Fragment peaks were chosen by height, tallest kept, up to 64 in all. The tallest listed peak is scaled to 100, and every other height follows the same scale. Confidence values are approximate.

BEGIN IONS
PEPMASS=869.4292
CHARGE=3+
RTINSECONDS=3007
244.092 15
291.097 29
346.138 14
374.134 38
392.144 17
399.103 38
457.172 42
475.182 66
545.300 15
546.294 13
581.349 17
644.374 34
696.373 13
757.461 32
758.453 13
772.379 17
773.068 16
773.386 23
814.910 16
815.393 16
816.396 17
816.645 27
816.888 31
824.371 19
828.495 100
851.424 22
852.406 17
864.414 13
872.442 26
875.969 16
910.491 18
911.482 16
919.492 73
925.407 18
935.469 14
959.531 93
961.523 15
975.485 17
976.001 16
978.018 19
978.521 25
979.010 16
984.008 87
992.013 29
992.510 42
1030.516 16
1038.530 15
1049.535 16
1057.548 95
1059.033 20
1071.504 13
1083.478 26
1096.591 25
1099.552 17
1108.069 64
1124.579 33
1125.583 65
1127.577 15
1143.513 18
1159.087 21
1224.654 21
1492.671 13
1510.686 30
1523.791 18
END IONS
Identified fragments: 545.300 (y4) | 644.374 (y5 +V) | 757.461 (y6 +L) | 828.495 (y7 +A) | 959.531 (y8 +M) | 1096.591 (y9 +H) | 1523.791 (y13) | 875.969 (y15(2+) +AR) | 919.492 (y16(2+) +S) | 984.008 (y17(2+) +E) | 1057.548 (y18(2+) +F) | 1108.069 (y19(2+) +T) | 291.097 (b2 +[Formyl]-FD) | 392.144 (b3 +T) | 1083.478 (b9) | 1510.686 (b13) | 824.371 (b14(2+) +H) | 925.407 (b16(2+) +MA) | 910.491 (y16-H2O(2+)) | 975.485 (y17-NH3(2+)) | 1099.552 (y19-NH3(2+)) | 374.134 (b3-H2O) | 475.182 (b4-H2O) | 1492.671 (b13-H2O)
Candidate: [Formyl]-FDTTFESARPTQTHMALVQLER (fairly high, 85%); alternatively something else (very low, 15%)
Mods: formylation on the N-terminus | Elemental formula: C113H176N32O37S | Calculated monoisotopic mass: 2605.2595 Da | Intensity explained: 53% | Cleavages seen: 13 of 21 | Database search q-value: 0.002 | Source protein: NAD-dependent protein deacylase sirtuin-6 (SIRT6, Q8N6T7) | Measured neutral mass: 2605.266 Da

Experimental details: Organism of origin: Homo sapiens. Protein cleavage by trypsin. Mass spectrometer: Q Exactive HF. Fragmentation method: HCD.